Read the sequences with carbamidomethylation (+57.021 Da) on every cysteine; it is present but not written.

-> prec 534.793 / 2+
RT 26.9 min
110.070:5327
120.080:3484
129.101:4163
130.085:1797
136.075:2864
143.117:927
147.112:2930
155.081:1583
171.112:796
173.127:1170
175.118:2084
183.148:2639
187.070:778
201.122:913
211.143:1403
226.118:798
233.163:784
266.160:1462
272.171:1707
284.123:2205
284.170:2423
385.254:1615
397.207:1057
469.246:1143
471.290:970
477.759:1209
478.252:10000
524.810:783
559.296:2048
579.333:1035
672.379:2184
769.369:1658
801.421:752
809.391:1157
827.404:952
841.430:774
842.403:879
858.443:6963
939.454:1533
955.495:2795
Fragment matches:
ion	m/z
Imm-H	110.070
Imm-F	120.080
y1-H2O	129.101
y1-NH3	130.085
y1	147.112
internal PG	155.081
a2	183.148
internal GQ[Deamidated]	187.070
b2	211.143
y2-H2O	266.160
internal PGQ[Deamidated]	284.123
y2	284.170
b4	397.207
y8++	478.252
y4	559.296
y5	672.379
y6	801.421
y7	858.443
y8	955.495
Top candidate: LPGQ[Deamidated]LFQHK [firm, 99%]
Modifications: deamidation on Q4
Molecular formula: C50H77N13O13
Share of listed intensity explained: 68%
Cleavages seen: 7 of 8
Protein match: 4Fe-4S ferredoxin, iron-sulfur binding domain protein (Fjoh_2539, A5FGW2)
Species: Flavobacterium johnsoniae

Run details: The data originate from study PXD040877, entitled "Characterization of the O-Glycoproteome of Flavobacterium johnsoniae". The biological material was derived from Flavobacterium johnsoniae UW101. The sample: strain: UW101; material: soluble fraction; extract: SDS-PAGE gel bands, trypsin digest. Digestion enzyme: trypsin. The measurements were made on Orbitrap Fusion Lumos.